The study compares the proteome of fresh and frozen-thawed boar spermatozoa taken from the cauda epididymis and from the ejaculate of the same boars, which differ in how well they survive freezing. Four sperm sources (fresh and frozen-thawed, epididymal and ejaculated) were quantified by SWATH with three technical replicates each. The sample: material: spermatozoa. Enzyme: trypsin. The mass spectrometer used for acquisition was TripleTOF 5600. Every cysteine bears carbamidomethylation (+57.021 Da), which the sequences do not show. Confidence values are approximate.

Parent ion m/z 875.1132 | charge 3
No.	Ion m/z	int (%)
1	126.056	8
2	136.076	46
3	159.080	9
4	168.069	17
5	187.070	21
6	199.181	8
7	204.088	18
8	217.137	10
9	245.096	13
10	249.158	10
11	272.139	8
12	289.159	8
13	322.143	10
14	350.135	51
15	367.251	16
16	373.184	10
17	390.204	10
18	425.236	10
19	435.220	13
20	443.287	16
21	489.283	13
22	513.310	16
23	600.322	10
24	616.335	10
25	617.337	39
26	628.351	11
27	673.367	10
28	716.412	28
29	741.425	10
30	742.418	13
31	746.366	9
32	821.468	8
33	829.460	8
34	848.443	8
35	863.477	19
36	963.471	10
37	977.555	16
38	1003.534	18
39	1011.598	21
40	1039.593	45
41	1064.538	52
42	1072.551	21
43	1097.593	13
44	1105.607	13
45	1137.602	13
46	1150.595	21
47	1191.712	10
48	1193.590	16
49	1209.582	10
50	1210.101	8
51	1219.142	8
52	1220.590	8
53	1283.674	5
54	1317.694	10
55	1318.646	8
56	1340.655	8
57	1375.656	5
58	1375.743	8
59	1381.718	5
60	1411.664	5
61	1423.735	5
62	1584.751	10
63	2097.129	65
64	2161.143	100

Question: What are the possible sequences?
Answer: GEYLPLRPLPM[Oxidation]FESNFVQVTNR - 99%

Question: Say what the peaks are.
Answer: 136.076 imm Y; 187.070 b2; 245.096 internal-PM[Oxidation]; 272.139 y2-NH3; 289.159 y2; 322.143 a3; 350.135 b3; 373.184 y3-NH3; 390.204 y3; 489.283 y4; 600.322 y5-NH3; 617.337 y5; 673.367 b6; 716.412 y6; 829.460 b7; 863.477 y7; 1011.598 a9; 1039.593 b9; 1064.538 y9; 1072.551 y18-NH3++; 1105.607 y19-CH4SO++; 1137.602 y19++; 1193.590 y10; 1219.142 y20++; 1283.674 b11; 1340.655 y11; 1584.751 y13; 2097.129 y18-CH4SO; 2161.143 y18

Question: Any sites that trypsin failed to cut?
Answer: There are none.

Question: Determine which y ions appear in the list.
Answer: y2, y3, y4, y5, y6, y7, y9, y10, y11, y13, y18, y19 and y20.

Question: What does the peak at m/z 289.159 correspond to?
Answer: The ion observed at m/z 289.159 is y2. It represents the last 2 residues (NR), charge 1+.